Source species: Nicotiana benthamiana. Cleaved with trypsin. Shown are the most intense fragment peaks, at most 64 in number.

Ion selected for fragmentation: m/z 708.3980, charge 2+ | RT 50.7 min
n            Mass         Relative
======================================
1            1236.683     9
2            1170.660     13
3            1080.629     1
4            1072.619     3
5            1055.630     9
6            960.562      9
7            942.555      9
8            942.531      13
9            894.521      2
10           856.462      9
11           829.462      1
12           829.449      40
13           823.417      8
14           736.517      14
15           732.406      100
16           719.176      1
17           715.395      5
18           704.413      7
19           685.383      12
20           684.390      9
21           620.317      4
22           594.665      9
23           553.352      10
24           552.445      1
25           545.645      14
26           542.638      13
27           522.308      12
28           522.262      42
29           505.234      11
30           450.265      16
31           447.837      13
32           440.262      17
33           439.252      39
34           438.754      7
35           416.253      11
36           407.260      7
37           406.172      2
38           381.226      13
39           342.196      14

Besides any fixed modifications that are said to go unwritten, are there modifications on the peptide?
Modifications to report: none.

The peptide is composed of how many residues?
A total of 13 residues.

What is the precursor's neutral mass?
1414.781 Da [(m/z − 1.00728) × 2].

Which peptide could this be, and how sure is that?
NPNPVPIPLIDIN, probability 0.99

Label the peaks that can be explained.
[(406.172, "b4-NH3"), (439.252, "PLID internal"), (505.234, "b5-NH3"), (522.262, "b5"), (684.390, "y6"), (704.413, "a7"), (732.406, "b7"), (829.462, "b8"), (894.521, "y8"), (942.531, "b9"), (1055.630, "b10"), (1072.619, "y10-H2O"), (1170.660, "b11")]

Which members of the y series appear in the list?
y6 and y8.